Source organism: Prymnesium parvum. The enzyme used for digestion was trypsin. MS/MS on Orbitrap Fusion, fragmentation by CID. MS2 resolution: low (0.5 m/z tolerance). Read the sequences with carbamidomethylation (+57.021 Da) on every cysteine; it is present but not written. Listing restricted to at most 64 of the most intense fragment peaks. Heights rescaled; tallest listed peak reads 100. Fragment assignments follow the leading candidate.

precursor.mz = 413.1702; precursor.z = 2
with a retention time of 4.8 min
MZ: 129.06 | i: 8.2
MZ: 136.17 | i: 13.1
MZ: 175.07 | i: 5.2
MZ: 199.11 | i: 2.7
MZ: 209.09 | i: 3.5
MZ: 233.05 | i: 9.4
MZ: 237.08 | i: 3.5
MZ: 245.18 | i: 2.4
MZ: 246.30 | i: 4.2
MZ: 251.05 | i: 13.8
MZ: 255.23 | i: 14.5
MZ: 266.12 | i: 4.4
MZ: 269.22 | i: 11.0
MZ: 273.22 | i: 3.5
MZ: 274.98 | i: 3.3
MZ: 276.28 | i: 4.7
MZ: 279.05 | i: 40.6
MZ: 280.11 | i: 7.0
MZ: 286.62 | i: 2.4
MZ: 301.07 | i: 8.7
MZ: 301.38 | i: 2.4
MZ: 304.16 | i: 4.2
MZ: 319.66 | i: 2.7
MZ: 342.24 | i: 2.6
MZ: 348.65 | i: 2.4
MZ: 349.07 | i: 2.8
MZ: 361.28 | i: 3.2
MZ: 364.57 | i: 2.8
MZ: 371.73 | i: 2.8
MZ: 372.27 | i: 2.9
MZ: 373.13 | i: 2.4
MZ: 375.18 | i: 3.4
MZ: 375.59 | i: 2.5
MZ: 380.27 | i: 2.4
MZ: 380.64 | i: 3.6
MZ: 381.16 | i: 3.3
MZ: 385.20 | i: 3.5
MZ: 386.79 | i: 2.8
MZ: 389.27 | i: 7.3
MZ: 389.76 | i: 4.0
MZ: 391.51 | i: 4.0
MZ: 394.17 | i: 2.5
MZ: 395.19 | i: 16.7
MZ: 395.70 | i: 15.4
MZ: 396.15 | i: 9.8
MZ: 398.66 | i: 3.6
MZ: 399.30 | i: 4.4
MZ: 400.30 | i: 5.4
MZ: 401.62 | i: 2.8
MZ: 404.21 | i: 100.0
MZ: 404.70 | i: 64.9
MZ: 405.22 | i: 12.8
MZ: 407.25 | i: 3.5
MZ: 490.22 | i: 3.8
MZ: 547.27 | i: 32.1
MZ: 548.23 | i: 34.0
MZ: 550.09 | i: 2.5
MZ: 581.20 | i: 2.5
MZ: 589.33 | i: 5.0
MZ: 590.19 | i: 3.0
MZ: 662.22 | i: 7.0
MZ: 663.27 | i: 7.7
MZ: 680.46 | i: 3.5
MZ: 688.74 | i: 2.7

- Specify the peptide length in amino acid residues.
  7 residues in total.

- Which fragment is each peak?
  175.07 [y1 +R], 375.18 [y3 +EA], 490.22 [y4 +D], 547.27 [y5 +G], 662.22 [y6 +D], 279.05 [b2 +YD], 251.05 [a2], 404.21 [p-H2O++]

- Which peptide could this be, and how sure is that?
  {"YDGDEAR": "98%"}

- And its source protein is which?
  Eukaryotic translation initiation factor 4C (AB1Y20_012736, A0AB34IIQ7), residues 95 to 101.

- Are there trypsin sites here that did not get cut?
  None present.